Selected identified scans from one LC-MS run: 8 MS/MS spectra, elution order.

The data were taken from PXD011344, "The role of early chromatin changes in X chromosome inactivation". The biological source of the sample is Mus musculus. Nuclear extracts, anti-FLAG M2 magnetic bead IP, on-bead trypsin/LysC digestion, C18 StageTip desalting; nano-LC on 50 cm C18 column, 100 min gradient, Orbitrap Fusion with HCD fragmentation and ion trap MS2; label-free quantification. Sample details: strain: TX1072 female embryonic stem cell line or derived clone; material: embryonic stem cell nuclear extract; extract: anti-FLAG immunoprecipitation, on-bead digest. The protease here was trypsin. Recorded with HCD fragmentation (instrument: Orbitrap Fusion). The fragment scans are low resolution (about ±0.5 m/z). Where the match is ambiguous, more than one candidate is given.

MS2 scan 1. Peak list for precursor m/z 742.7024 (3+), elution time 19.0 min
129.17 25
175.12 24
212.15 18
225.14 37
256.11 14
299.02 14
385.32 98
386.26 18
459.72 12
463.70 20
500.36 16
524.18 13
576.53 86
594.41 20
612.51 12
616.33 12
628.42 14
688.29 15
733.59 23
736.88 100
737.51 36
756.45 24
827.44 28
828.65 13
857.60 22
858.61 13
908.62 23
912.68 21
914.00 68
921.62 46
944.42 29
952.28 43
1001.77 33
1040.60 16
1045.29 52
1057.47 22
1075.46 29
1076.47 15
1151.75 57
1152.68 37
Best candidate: HSVSTSNSGSMPNLAQKDPLR
Chance of being right: 0.99
Alternatives: none
Error: -0.2 ppm
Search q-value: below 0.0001
Measured neutral mass: 2225.085 Da
Residues whose order the peaks leave open: T5-S10, P12-L14, P19-L20
Fragment assignments:
129.17 25 ?
175.12 24 y_1
212.15 18 ?
225.14 37 b_2
256.11 14 ?
299.02 14 ?
385.32 98 y_3
386.26 18 y_3 isotope
459.72 12 ?
463.70 20 b_10-H2O++
500.36 16 y_4
524.18 13 ?
576.53 86 y_10++
594.41 20 ?
612.51 12 ?
616.33 12 ?
628.42 14 y_5
688.29 15 ?
733.59 23 ?
736.88 100 parent-H2O+++
737.51 36 ?
756.45 24 y_6
827.44 28 y_7
828.65 13 ?
857.60 22 ?
858.61 13 ?
908.62 23 y_17++
912.68 21 b_18-H2O++
914.00 68 ?
921.62 46 b_18++
944.42 29 b_10
952.28 43 y_18++
1001.77 33 y_19++
1040.60 16 ?
1045.29 52 y_20++
1057.47 22 b_11-H2O
1075.46 29 b_11
1076.47 15 b_11 isotope
1151.75 57 y_10
1152.68 37 y_10 isotope

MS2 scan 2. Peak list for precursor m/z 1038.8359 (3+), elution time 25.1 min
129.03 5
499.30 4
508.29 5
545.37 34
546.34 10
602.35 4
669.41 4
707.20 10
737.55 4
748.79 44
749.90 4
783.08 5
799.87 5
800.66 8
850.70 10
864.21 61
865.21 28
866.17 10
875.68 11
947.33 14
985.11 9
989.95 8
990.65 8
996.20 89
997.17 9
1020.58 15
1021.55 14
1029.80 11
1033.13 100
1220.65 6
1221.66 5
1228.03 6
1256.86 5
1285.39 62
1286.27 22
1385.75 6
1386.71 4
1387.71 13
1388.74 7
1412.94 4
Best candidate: QEEDKPQGHPSDFCKSPEKPIPQHVEK
Chance of being right: 0.90
Alternatives: none
Error: -0.6 ppm
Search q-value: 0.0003
Measured neutral mass: 3113.486 Da
Residues whose order the peaks leave open: E2-P10, S11-F13, S16-E18, K19-P20, P22-K27
Fragment assignments:
129.03 5 y_1-H2O
499.30 4 b_13+++
508.29 5 ?
545.37 34 ?
546.34 10 ?
602.35 4 a_5
669.41 4 ?
707.20 10 ?
737.55 4 y_6
748.79 44 b_13++
749.90 4 ?
783.08 5 ?
799.87 5 b_14++
800.66 8 ?
850.70 10 y_7
864.21 61 b_15++
865.21 28 ?
866.17 10 ?
875.68 11 ?
947.33 14 ?
985.11 9 y_17++
989.95 8 ?
990.65 8 ?
996.20 89 y_26+++
997.17 9 ?
1020.58 15 b_18++
1021.55 14 ?
1029.80 11 ?
1033.13 100 parent-H2O+++
1220.65 6 ?
1221.66 5 ?
1228.03 6 ?
1256.86 5 ?
1285.39 62 ?
1286.27 22 ?
1385.75 6 ?
1386.71 4 ?
1387.71 13 ?
1388.74 7 ?
1412.94 4 ?

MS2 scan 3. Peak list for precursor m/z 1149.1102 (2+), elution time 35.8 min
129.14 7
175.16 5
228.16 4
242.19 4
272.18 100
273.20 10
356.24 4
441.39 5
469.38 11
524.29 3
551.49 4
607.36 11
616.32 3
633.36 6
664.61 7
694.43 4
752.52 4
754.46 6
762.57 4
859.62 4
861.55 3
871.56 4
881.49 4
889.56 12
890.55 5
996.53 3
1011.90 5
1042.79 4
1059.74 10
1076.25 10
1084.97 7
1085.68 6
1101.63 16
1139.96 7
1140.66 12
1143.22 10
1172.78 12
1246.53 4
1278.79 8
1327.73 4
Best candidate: KSREDLAAAVSVSTKFPAYEK
Chance of being right: 0.90
Alternatives: none
Error: -0.2 ppm
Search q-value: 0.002
Measured neutral mass: 2296.206 Da
Residues whose order the peaks leave open: S2-D5, L6-A8, A9-K15, P17-K21
Fragment assignments:
129.14 7 y_1-H2O
175.16 5 ?
228.16 4 ?
242.19 4 ?
272.18 100 ?
273.20 10 ?
356.24 4 ?
441.39 5 ?
469.38 11 ?
524.29 3 ?
551.49 4 ?
607.36 11 y_5
616.32 3 b_5
633.36 6 ?
664.61 7 ?
694.43 4 ?
752.52 4 ?
754.46 6 y_6
762.57 4 ?
859.62 4 ?
861.55 3 ?
871.56 4 b_8
881.49 4 ?
889.56 12 ?
890.55 5 ?
996.53 3 ?
1011.90 5 ?
1042.79 4 ?
1059.74 10 ?
1076.25 10 b_20++ or y_20-H2O++
1084.97 7 y_20++
1085.68 6 ?
1101.63 16 ?
1139.96 7 ?
1140.66 12 ?
1143.22 10 ?
1172.78 12 ?
1246.53 4 ?
1278.79 8 ?
1327.73 4 ?

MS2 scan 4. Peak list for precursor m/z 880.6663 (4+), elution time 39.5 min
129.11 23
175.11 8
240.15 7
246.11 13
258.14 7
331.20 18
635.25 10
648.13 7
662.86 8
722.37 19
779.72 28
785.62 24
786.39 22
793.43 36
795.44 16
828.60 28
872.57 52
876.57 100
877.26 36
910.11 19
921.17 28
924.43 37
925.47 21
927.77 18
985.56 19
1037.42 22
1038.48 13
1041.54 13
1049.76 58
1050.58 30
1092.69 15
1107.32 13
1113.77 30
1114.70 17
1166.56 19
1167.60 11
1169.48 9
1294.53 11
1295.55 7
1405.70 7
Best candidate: QLREEQQRQQQQMEQEKQELMASMEEAR
Chance of being right: 0.90
Alternatives: none
Error: +1.7 ppm
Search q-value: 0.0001
Measured neutral mass: 3518.636 Da
Residues whose order the peaks leave open: Q1-Q10, Q11-E14, Q15-E16, M24-E26
Fragment assignments:
129.11 23 ?
175.11 8 y_1
240.15 7 ?
246.11 13 y_2
258.14 7 ?
331.20 18 ?
635.25 10 y_5
648.13 7 y_11++
662.86 8 b_10++
722.37 19 y_6
779.72 28 ?
785.62 24 b_18+++
786.39 22 ?
793.43 36 y_7
795.44 16 ?
828.60 28 b_19+++
872.57 52 ?
876.57 100 parent-H2O++++
877.26 36 ?
910.11 19 b_21+++
921.17 28 b_14++
924.43 37 y_8
925.47 21 y_8 isotope
927.77 18 ?
985.56 19 ?
1037.42 22 y_9
1038.48 13 y_9 isotope
1041.54 13 ?
1049.76 58 b_16++
1050.58 30 ?
1092.69 15 ?
1107.32 13 ?
1113.77 30 b_17++
1114.70 17 ?
1166.56 19 y_10
1167.60 11 y_10 isotope
1169.48 9 ?
1294.53 11 y_11
1295.55 7 y_11 isotope
1405.70 7 y_12-NH3

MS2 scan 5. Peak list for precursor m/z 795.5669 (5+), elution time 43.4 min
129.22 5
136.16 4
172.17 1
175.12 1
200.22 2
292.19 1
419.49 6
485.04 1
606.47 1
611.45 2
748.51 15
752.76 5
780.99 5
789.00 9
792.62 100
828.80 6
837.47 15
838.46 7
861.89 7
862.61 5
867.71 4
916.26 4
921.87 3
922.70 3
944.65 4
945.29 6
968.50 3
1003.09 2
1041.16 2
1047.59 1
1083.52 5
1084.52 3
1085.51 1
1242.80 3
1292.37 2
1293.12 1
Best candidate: QASDKEERPSQGDDSENSRLAAEVYKDMPETSFTR
Chance of being right: 0.90
Alternatives: none
Error: -1.3 ppm
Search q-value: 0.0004
Measured neutral mass: 3972.798 Da
Residues whose order the peaks leave open: Q1-A2, S3-R8, P9-K26, P29-E30, T31-T34
Fragment assignments:
129.22 5 ?
136.16 4 imm Y
172.17 1 a_2
175.12 1 y_1
200.22 2 b_2
292.19 1 ?
419.49 6 y_7++
485.04 1 ?
606.47 1 ?
611.45 2 y_5
748.51 15 ?
752.76 5 ?
780.99 5 ?
789.00 9 ?
792.62 100 ?
828.80 6 ?
837.47 15 y_7
838.46 7 y_7 isotope
861.89 7 ?
862.61 5 ?
867.71 4 ?
916.26 4 ?
921.87 3 ?
922.70 3 ?
944.65 4 b_8
945.29 6 ?
968.50 3 y_8
1003.09 2 ?
1041.16 2 ?
1047.59 1 ?
1083.52 5 y_9
1084.52 3 y_9 isotope
1085.51 1 ?
1242.80 3 ?
1292.37 2 ?
1293.12 1 ?

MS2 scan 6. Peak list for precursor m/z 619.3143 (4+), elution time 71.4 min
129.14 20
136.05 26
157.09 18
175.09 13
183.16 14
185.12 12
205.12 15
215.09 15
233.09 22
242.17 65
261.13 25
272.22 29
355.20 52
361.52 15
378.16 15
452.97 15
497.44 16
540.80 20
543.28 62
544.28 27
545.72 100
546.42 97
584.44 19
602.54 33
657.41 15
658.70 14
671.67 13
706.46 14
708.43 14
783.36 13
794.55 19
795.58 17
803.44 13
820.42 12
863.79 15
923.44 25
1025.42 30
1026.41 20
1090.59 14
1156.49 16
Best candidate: IEAAHCLACDMLIPAQHQLLQR
Chance of being right: 0.90
Alternatives: none
Error: -4.5 ppm
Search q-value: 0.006
Measured neutral mass: 2473.228 Da
Residues whose order the peaks leave open: I1-M11, A15-Q16, Q18-Q21
Fragment assignments:
129.14 20 ?
136.05 26 ?
157.09 18 y_1-H2O
175.09 13 y_1
183.16 14 ?
185.12 12 ?
205.12 15 ?
215.09 15 a_2
233.09 22 ?
242.17 65 ?
261.13 25 ?
272.22 29 ?
355.20 52 ?
361.52 15 ?
378.16 15 ?
452.97 15 ?
497.44 16 y_8++
540.80 20 ?
543.28 62 ?
544.28 27 ?
545.72 100 y_9++
546.42 97 ?
584.44 19 ?
602.54 33 y_10++
657.41 15 y_5
658.70 14 y_11++
671.67 13 ?
706.46 14 ?
708.43 14 ?
783.36 13 ?
794.55 19 y_6
795.58 17 ?
803.44 13 ?
820.42 12 ?
863.79 15 ?
923.44 25 ?
1025.42 30 ?
1026.41 20 ?
1090.59 14 y_9
1156.49 16 ?

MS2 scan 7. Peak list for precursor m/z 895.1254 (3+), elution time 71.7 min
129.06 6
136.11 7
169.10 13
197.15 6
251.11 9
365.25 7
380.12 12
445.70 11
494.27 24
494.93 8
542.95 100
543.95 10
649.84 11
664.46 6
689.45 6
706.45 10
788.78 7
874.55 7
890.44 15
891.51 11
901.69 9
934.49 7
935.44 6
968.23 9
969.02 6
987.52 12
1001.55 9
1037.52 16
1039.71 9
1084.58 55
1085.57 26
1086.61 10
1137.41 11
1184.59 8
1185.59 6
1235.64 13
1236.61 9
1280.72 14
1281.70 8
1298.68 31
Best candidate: VPPLQSSGPACPTPAPVPPPEAPSSFR
Chance of being right: 0.90
Alternatives: none
Error: +2.5 ppm
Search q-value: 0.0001
Measured neutral mass: 2682.354 Da
Residues whose order the peaks leave open: V1-P2, P3-A10, P12-T13, P14-A15, P16-V17, P20-E21, A22-R27
Fragment assignments:
129.06 6 ?
136.11 7 ?
169.10 13 a_2
197.15 6 b_2
251.11 9 ?
365.25 7 ?
380.12 12 ?
445.70 11 y_8++
494.27 24 y_9++
494.93 8 ?
542.95 100 y_10++
543.95 10 ?
649.84 11 ?
664.46 6 y_6
689.45 6 ?
706.45 10 ?
788.78 7 ?
874.55 7 ?
890.44 15 y_8
891.51 11 ?
901.69 9 ?
934.49 7 b_10
935.44 6 ?
968.23 9 ?
969.02 6 ?
987.52 12 y_9
1001.55 9 b_21-H2O++
1037.52 16 b_11
1039.71 9 ?
1084.58 55 y_10
1085.57 26 y_10 isotope
1086.61 10 ?
1137.41 11 ?
1184.59 8 ?
1185.59 6 ?
1235.64 13 b_13
1236.61 9 b_13 isotope
1280.72 14 y_12
1281.70 8 y_12 isotope
1298.68 31 ?

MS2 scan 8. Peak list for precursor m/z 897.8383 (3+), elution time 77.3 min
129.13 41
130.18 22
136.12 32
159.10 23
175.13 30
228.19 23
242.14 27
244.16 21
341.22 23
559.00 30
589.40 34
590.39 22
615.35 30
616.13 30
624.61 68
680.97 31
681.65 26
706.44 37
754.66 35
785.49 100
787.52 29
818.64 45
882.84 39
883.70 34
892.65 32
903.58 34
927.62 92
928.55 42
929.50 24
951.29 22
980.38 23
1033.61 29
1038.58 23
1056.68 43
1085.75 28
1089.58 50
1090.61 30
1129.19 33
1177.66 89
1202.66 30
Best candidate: KRHIGNDIVTIIFQEPGALPFTPK
Chance of being right: 0.90
Alternatives: none
Error: +0.8 ppm
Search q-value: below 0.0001
Measured neutral mass: 2690.493 Da
Residues whose order the peaks leave open: K1-N6, D7-V9, T10-I11, P16-L19, P20-T22, P23-K24
Fragment assignments:
129.13 41 y_1-H2O
130.18 22 ?
136.12 32 ?
159.10 23 ?
175.13 30 ?
228.19 23 ?
242.14 27 ?
244.16 21 y_2
341.22 23 ?
559.00 30 b_10-H2O++
589.40 34 y_5
590.39 22 ?
615.35 30 ?
616.13 30 ?
624.61 68 b_11++
680.97 31 b_12++
681.65 26 ?
706.44 37 b_6
754.66 35 b_13++
785.49 100 ?
787.52 29 ?
818.64 45 b_14++
882.84 39 b_15++
883.70 34 ?
892.65 32 ?
903.58 34 ?
927.62 92 y_9
928.55 42 y_9 isotope
929.50 24 ?
951.29 22 b_17-H2O++
980.38 23 ?
1033.61 29 b_9
1038.58 23 y_10-H2O
1056.68 43 y_10
1085.75 28 ?
1089.58 50 ?
1090.61 30 ?
1129.19 33 ?
1177.66 89 ?
1202.66 30 ?